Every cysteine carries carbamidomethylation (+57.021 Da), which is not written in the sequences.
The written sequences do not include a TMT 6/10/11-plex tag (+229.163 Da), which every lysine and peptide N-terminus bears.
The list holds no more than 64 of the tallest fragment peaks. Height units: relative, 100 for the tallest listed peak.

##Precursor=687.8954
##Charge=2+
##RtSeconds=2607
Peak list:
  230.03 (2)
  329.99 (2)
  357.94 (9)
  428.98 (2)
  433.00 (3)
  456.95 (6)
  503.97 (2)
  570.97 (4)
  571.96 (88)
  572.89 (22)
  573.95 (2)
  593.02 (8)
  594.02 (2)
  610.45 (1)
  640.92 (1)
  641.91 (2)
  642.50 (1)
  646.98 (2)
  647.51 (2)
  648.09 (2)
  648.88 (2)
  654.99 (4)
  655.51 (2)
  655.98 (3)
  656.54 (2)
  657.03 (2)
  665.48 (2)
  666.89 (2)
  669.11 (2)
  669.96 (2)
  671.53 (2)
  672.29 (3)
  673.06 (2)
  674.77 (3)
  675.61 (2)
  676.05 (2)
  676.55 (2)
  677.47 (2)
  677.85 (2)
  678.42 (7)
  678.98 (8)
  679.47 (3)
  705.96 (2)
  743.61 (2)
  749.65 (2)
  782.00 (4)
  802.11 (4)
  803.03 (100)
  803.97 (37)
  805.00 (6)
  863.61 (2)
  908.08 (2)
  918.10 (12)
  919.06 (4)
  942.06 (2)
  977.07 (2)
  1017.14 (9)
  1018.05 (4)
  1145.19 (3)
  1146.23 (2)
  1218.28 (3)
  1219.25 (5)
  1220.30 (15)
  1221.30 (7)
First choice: QVDPICGK
Match confidence: 0.95
Molecular formula: C54[13C]8H105N13[15N]2O17S; Calculated monoisotopic mass: 1373.7743 Da; Error: +1.4 ppm; Bonds covered: 6 of 7; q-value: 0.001; Neutral mass: 1373.776 Da; Specificity: one end was not made by the enzyme; Order not shown by the fragments: G7-K8
What each peak is: 329.99: a1; 357.94: b1; 433.00: y2; 456.95: b2; 571.96: b3; 572.89: b3+i; 593.02: y3; 594.02: y3+i; 705.96: y4; 782.00: b5; 803.03: y5; 803.97: y5+i; 918.10: y6; 919.06: y6+i; 942.06: b6; 1017.14: y7; 1018.05: y7+i

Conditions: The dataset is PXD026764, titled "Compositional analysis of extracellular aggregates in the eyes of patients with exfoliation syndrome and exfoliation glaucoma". The sample is from Homo sapiens. Lens capsule and aqueous humor from cataract surgery patients with exfoliation syndrome or exfoliation glaucoma were compared with cataract controls using TMT proteomics. The aim was to define the composition of exfoliation material and find biomarkers. Conditions of this sample: material: lens capsule; fraction: 23% acetonitrile elution step. The protease used was trypsin. The measurements used Orbitrap Fusion as the mass spectrometer and CID for fragmentation. MS2 resolution: low (0.5 m/z tolerance).